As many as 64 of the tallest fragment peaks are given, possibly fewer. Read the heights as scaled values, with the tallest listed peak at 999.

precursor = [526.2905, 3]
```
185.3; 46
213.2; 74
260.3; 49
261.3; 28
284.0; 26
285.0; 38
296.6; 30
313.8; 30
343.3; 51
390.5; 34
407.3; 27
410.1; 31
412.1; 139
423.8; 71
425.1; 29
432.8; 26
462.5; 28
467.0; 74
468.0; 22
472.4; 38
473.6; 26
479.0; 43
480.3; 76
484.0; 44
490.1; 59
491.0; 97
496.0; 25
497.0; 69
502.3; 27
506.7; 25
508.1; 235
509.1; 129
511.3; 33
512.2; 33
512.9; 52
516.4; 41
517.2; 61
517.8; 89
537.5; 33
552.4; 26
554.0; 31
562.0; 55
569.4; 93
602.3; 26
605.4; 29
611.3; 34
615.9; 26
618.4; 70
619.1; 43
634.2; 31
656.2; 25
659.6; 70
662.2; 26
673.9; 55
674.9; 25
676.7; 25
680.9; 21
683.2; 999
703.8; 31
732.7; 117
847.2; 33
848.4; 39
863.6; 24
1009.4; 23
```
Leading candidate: IVEIFKDYPPDIK (0.99)
Mods: none
Formula: C76H117N15O21
Monoisotopic mass: 1575.8548 Da
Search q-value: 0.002
Taxon: Rattus norvegicus
What each peak is: 185.3 -> a2, 213.2 -> b2, 260.3 -> y2, 472.4 -> y4, 562.0 -> y9²⁺, 569.4 -> y5, 683.2 -> y11²⁺, 732.7 -> y12²⁺

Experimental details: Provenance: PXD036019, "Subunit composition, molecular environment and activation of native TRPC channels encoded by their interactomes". The study covers Mus musculus and Rattus norvegicus. Recorded for this sample: material: brain plasma membrane-enriched fraction; extract: solubilised in ComplexioLyte CL-91. Digestion was done with trypsin. Expect fragment mass errors of up to 0.5 m/z.